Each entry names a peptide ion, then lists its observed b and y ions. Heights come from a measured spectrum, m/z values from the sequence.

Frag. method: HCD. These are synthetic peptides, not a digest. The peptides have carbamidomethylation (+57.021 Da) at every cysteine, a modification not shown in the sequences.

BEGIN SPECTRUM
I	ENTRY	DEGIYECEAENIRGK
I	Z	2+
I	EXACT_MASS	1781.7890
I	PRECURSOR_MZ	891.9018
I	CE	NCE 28
MZ|rel_int|annotation
147.113|3.0|y1
204.134|6.0|y2
245.077|22.0|b2
302.098|100.0|b3
360.235|19.0|y3
415.182|39.0|b4
473.319|7.0|y4
538.761|6.0|y9²⁺
578.246|12.0|b5
587.362|20.0|y5
603.283|10.0|y10²⁺
684.814|78.0|y11²⁺
707.288|8.0|b6
716.405|18.0|y6
741.356|15.0|y12²⁺
769.867|58.0|y13²⁺
787.442|29.0|y7
834.388|30.0|y14²⁺
867.319|2.0|b7
916.485|22.0|y8
996.362|2.0|b8
1067.399|3.0|b9
1076.515|55.0|y9
1196.441|2.0|b10
1205.558|43.0|y10
1368.621|47.0|y11
1423.568|2.0|b12
END SPECTRUM

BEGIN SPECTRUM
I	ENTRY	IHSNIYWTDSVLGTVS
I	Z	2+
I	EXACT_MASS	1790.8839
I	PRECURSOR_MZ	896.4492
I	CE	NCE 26
MZ|rel_int|annotation
205.118|79.6|y2
251.150|37.3|b2
306.166|16.9|y3
338.182|8.5|b3
363.187|44.1|y4
452.225|28.8|b4
476.271|64.4|y5
565.309|100.0|b5
565.767|16.9|b9²⁺
609.283|67.8|b10²⁺
658.817|55.9|b11²⁺
715.359|62.7|b12²⁺
728.373|98.3|b6
743.870|25.4|b13²⁺
794.394|61.0|b14²⁺
843.928|8.5|b15²⁺
878.447|23.7|y9
914.452|100.0|b7
1015.500|49.1|b8
1130.526|33.9|b9
1217.559|33.9|b10
1316.627|93.2|b11
1429.711|69.5|b12
1486.733|15.3|b13
END SPECTRUM

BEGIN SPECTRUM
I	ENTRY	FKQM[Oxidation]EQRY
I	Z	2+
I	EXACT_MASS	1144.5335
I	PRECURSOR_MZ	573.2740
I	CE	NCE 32
MZ|rel_int|annotation
182.081|8.4|y1
276.171|43.4|b2
338.182|9.6|y2
404.229|19.3|b3
466.241|22.9|y3
482.737|8.4|b7²⁺
499.740|68.7|y7²⁺
595.283|19.3|y4
742.319|30.1|y5
870.377|100.0|y6
END SPECTRUM

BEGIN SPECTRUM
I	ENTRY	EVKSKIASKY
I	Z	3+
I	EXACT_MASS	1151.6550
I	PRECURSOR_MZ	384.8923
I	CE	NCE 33
MZ|rel_int|annotation
182.081|60.0|y1
199.108|5.0|y3²⁺
310.176|67.0|y2
355.216|9.0|y6²⁺
397.208|55.0|y3
422.250|7.0|b8²⁺
468.245|100.0|y4
486.298|8.0|b9²⁺
572.340|16.0|b5
581.329|50.0|y5
685.424|5.0|b6
709.424|73.0|y6
843.493|4.0|b8
END SPECTRUM

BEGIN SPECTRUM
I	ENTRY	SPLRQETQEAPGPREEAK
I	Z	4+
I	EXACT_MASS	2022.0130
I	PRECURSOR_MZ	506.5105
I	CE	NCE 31
MZ|rel_int|annotation
147.113|18.0|y1
185.092|22.0|b2
218.150|49.0|y2
227.642|2.0|b4²⁺
291.672|5.0|b5²⁺
295.159|4.0|y8³⁺
298.176|3.0|b3
347.193|6.0|y3
356.193|13.0|b6²⁺
365.198|2.0|y6²⁺
393.709|5.0|y7²⁺
404.539|2.0|y11³⁺
406.717|10.0|b7²⁺
442.235|100.0|y8²⁺
454.277|7.0|b4
470.746|7.0|b8²⁺
476.235|13.0|y4
477.754|54.0|y9²⁺
535.267|7.0|b9²⁺
542.275|38.0|y10²⁺
575.955|23.0|y15³⁺
582.336|7.0|b5
602.631|4.0|b16³⁺
606.304|26.0|y11²⁺
613.650|75.0|y16³⁺
626.310|2.0|b17³⁺
646.001|31.0|y17³⁺
656.828|19.0|y12²⁺
711.378|27.0|b6
721.350|3.0|y13²⁺
729.389|5.0|y6
786.410|10.0|y7
812.426|16.0|b7
838.921|2.0|b15²⁺
883.463|52.0|y8
940.485|4.0|b8
954.500|9.0|y9
1069.527|3.0|b9
1083.543|5.0|y10
END SPECTRUM